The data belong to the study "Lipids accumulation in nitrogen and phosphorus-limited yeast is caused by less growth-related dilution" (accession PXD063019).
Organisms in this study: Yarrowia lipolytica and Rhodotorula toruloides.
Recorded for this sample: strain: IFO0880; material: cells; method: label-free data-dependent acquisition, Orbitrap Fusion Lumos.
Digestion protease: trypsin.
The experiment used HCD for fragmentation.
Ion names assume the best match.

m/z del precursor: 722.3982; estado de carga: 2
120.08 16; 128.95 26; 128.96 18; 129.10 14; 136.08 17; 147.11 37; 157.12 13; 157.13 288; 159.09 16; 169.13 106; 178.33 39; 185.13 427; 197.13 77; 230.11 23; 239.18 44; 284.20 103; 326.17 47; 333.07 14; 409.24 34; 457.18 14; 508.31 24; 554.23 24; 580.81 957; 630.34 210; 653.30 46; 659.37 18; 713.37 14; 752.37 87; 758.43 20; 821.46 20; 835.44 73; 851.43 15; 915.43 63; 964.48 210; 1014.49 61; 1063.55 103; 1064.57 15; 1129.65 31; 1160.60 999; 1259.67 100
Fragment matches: [(129.10, "y_1-H2O"), (136.08, "Imm-Y"), (147.11, "y_1"), (157.13, "a_2"), (169.13, "internal VP-CO"), (185.13, "b_2"), (197.13, "internal VP"), (284.20, "b_3"), (326.17, "internal PVE"), (409.24, "y_3"), (457.18, "internal VEC(nem)"), (508.31, "y_4"), (554.23, "internal PVEC(nem)"), (580.81, "y_9++"), (630.34, "y_10++"), (653.30, "internal PVEC(nem)V"), (752.37, "internal PVEC(nem)VV"), (835.44, "y_6"), (964.48, "y_7"), (1063.55, "y_8"), (1160.60, "y_9"), (1259.67, "y_10")]
Peptide call: AIVPVEC(nem)VVYVK
P(correct): 99%
Also possible: none found
PTMs: N-ethylmaleimide on C7
Molecular formula: C68H110N14O18S
Calculated monoisotopic mass: 1442.7843 Da
Error: -1.7 ppm
Backbone bonds with an ion: 8 of 11
Measured neutral mass: 1442.782 Da
Stretches of unproven order: A1-I2, C7-V8, Y10-V11